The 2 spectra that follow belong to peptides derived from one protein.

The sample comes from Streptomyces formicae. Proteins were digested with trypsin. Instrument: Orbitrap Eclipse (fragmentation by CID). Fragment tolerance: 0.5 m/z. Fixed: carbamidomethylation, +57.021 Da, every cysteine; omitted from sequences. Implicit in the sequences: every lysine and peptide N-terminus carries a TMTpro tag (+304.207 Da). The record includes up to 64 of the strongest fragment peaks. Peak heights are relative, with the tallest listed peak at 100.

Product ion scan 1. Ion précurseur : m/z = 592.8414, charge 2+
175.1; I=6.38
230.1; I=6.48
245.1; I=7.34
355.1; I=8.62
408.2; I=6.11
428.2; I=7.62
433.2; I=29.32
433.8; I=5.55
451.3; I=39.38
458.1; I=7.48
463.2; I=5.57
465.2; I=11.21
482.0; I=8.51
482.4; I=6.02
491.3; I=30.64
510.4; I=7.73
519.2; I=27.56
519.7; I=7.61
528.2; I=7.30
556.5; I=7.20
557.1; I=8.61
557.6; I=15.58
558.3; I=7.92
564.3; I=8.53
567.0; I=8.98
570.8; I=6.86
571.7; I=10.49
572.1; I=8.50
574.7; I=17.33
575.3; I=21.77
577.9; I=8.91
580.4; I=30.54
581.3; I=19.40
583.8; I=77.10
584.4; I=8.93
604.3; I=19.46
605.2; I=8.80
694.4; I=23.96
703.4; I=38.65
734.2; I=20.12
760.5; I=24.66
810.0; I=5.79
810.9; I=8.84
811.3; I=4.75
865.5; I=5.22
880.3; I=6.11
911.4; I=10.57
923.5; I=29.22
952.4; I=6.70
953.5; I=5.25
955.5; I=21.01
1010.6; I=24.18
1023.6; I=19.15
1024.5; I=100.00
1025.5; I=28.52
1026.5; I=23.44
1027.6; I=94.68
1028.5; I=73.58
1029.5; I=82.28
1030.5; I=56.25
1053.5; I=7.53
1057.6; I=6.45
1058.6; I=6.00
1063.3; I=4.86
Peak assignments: 175.1 -> y1+ +R; 482.4 -> y4+ +GYS; 581.3 -> y5+ +V; 694.4 -> y6+ +L; 491.3 -> b1+ +W; 604.3 -> b2+ +L; 703.4 -> b3+ +V; 760.5 -> b4+ +G; 923.5 -> b5+ +Y; 1010.6 -> b6+ +S; 245.1 -> y2-NH3+; 408.2 -> y3-NH3+; 465.2 -> y4-NH3+; 564.3 -> y5-NH3+; 463.2 -> a1+; 583.8 -> precursor-H2O++; 605.2 -> b2+ isotope
Proposed sequence: WLVGYSR 0.99

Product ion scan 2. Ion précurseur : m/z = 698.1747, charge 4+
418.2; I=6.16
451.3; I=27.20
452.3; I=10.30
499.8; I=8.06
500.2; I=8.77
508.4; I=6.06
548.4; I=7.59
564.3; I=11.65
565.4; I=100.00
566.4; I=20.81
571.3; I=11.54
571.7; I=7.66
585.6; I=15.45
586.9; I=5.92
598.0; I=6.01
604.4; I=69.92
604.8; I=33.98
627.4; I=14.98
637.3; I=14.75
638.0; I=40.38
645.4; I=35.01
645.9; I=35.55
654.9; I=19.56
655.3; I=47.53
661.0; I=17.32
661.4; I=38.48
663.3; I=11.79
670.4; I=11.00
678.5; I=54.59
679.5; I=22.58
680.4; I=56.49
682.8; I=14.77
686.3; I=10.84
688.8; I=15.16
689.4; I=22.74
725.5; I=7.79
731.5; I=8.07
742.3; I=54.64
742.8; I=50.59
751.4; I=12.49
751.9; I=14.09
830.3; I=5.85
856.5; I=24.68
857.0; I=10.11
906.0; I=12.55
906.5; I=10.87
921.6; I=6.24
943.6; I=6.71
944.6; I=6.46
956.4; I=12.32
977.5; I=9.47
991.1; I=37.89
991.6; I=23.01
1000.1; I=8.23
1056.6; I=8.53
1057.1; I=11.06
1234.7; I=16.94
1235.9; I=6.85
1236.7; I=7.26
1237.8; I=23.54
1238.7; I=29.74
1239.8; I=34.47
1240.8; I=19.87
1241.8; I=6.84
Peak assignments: 451.3 -> y1+ +K; 565.4 -> y2+ +N; 678.5 -> y3+ +I; 688.8 -> y10++; 499.8 -> b6++; 598.0 -> b8++ +PV; 751.4 -> b11++ +YGS; 856.5 -> b13++ +PL; 906.0 -> b14++ +V; 956.4 -> b15++ +T; 1000.1 -> b16++ +S; 1056.6 -> b17++ +L; 991.1 -> b16-H2O++; 452.3 -> y1+ isotope; 566.4 -> y2+ isotope; 679.5 -> y3+ isotope
Proposed sequence: RPVIIDPVYGSPLVTSLINK 0.99

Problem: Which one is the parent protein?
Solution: Small ribosomal subunit protein uS7 (rpsG, A0A291QDM7).

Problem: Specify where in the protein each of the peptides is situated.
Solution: RPVIIDPVYGSPLVTSLINK (10-29), WLVGYSR (103-109).

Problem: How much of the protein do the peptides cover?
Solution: 27/156 residues (17%).